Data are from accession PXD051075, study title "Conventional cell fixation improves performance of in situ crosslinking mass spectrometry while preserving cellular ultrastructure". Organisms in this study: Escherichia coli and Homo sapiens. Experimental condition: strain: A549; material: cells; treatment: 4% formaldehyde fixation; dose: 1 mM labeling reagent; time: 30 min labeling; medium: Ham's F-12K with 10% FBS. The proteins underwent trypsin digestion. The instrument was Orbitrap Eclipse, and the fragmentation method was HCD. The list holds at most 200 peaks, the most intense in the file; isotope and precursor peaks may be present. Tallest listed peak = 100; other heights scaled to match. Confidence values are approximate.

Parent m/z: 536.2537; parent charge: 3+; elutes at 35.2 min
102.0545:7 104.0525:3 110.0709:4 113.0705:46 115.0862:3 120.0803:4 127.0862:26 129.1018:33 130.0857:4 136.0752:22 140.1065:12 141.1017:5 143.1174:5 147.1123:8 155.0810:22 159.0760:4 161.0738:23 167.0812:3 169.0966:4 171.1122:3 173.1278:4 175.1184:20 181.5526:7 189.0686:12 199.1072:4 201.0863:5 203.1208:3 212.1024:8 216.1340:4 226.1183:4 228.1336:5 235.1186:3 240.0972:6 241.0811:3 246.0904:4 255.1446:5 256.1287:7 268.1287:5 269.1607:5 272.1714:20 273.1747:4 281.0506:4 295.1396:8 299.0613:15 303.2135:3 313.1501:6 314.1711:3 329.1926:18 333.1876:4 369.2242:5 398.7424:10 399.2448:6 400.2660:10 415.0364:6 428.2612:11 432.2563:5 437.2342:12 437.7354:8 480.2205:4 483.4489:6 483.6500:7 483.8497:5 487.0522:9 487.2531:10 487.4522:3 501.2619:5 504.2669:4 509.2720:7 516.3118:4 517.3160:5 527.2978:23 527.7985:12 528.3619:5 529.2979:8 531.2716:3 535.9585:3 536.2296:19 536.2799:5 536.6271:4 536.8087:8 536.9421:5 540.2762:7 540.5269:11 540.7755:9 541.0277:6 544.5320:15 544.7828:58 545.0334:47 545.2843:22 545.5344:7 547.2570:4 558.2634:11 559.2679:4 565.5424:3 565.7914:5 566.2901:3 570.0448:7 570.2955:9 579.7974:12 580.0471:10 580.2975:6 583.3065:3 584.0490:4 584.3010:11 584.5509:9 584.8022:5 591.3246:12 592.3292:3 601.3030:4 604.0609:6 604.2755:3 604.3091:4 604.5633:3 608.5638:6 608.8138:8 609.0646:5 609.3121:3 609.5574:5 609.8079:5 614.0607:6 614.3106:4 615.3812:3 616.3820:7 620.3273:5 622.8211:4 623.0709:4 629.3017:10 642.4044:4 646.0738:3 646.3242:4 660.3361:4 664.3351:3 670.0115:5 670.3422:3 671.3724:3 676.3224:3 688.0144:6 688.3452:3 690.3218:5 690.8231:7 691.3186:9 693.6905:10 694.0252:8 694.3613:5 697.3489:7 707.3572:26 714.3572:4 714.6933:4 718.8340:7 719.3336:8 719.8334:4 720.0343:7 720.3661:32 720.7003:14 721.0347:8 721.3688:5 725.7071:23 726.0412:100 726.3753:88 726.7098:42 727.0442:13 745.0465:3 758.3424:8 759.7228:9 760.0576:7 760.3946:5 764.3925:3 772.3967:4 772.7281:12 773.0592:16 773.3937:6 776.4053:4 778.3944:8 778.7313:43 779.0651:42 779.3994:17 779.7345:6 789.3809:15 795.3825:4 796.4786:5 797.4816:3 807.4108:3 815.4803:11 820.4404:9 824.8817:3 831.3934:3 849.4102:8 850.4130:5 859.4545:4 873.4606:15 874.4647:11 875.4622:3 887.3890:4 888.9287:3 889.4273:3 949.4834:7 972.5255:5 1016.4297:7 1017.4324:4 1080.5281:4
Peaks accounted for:
y1+ +R 175.1184
y2+ +P 272.1714
y3+ +G 329.1926
y4+ +V 428.2612
y5+ +Y 591.3246
y6+ +E 720.3661
y7+ +E 849.4102
b6+ 558.2634
b7+ +A 629.3017
b8+ +E 758.3424
b9+ +E 887.3890
b10+ +E 1016.4297
y2-NH3+ 255.1446
y7-H2O+ 831.3934
a7+ 601.3030
E immonium 102.0545
Y immonium 136.0752
y2+ iso1 273.1747
b6+ iso1 559.2679
y5+ iso1 592.3292
y6+ iso1 721.3688
y7+ iso1 850.4130
b10+ iso1 1017.4324
Candidate sequences: {"GRGTGEAEEEYVGPR": "99%"}
Molecular formula: C66H103N21O26 | Precursor mass error: +0.6 ppm | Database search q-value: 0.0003 | Taxon: Homo sapiens | Observed mass: 1605.739 Da | Order not fixed by the main ion series: G1-E6
Likely also present: SKAELMEISEDKTK (3+, m/z 536.94): y1+ 147.1123, b2+ 216.1340, b5+ 529.2979, y5+ 620.3273, b6+ 660.3361, y6+ 707.3572, b7+ 789.3809, y7+ 820.4404, y8+ 949.4834, y9+ 1080.5281